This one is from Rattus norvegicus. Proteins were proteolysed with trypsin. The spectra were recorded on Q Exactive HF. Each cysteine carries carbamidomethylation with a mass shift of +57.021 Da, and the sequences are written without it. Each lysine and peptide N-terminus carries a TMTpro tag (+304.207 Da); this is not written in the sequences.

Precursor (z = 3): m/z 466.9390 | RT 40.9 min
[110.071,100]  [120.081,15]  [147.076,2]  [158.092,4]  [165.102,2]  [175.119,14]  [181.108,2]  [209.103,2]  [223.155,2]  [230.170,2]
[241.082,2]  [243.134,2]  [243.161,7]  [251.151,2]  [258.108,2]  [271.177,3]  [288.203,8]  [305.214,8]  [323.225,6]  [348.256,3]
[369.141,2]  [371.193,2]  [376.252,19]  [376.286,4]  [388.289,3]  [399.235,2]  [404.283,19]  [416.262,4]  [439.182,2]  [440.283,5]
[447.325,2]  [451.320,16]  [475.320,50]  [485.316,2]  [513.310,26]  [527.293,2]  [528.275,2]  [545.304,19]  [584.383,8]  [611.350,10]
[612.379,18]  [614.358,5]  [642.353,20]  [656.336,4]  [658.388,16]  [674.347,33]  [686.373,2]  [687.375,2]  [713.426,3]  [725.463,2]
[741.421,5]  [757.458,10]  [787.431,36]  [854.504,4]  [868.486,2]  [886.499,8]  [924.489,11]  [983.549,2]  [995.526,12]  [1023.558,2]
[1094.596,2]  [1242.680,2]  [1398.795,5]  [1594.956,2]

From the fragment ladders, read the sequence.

Neutral mass 1397.795 Da (precursor m/z 466.9390, 3+).

y ions: C-terminus first, starting mass water plus a proton (19.018):
y1 175.119: +156.101 = R
y2 288.203: +113.084 = L/I
y3 416.262: +128.059 = Q
y4 545.304: +129.042 = E
y5 674.347: +129.043 = E
y6 787.431: +113.084 = L/I
y7 924.489: +137.058 = H
y8 995.526: +71.037 = A
Whole peptide (MH+) minus the last y ion: 403.28 = V with the terminal +304.21

With a proton (1.007) as the starting point, the b ladder from the N-terminus reads:
b1 404.283: +403.276 = V with the terminal +304.21
b2 475.320: +71.037 = A
b3 612.379: +137.059 = H
b4 725.463: +113.084 = L/I
b5 854.504: +129.041 = E
b6 983.549: +129.045 = E
Delta (MH+ - H2O - last b): 397.24 = a gap, left open

Sequence matched: VAHLEEQLR (theoretical mass 1397.795 Da). The masses do not tell L from I, so that choice is not read from the ladders.

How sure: near certain, 99%
Peak assignments:
110.071 imm(H)
158.092 y1-17
175.119 y1
181.108 int AH-28
209.103 int AH
223.155 int HL-28
243.134 int LE
251.151 int HL
258.108 int EQ
271.177 y2-17
288.203 y2
305.214 tag ion
371.193 int EQL
376.286 a1
399.235 y3-17
404.283 b1
416.262 y3
447.325 a2
475.320 b2
527.293 y4-18
528.275 y4-17
545.304 y4
584.383 a3
612.379 b3
656.336 y5-18
674.347 y5
725.463 b4
787.431 y6
854.504 b5
924.489 y7
983.549 b6
995.526 y8
1398.795 parent